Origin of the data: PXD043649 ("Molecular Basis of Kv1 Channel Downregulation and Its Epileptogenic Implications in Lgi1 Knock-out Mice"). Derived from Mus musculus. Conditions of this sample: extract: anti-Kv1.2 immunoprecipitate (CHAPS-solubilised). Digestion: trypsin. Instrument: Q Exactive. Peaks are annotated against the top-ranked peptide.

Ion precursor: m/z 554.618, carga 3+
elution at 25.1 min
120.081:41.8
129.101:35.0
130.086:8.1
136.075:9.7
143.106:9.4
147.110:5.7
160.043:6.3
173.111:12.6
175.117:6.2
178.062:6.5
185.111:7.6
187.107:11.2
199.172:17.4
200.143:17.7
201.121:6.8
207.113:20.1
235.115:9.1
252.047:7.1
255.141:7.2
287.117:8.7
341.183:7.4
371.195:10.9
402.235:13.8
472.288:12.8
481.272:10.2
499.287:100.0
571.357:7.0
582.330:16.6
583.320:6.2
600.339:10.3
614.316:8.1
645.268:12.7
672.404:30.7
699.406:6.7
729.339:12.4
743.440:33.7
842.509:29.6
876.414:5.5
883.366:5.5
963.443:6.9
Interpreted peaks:
147.110: y1
402.235: y4
614.316: y6
729.339: y7
876.414: y8
963.443: y9
499.287: b5
600.339: b6
699.406: b7
129.101: y1-18
130.086: y1-17
201.121: y2-17
481.272: b5-18
582.330: b6-18
187.107: int VS
120.081: immonium F
Possible sequences: {"LKGEATVSFDDPPSAK": 0.99}
Bond coverage: 8 of 15
Precursor neutral mass: 1660.832 Da
Residues the ladder does not order: L1-A5, D11-P12, P13-A15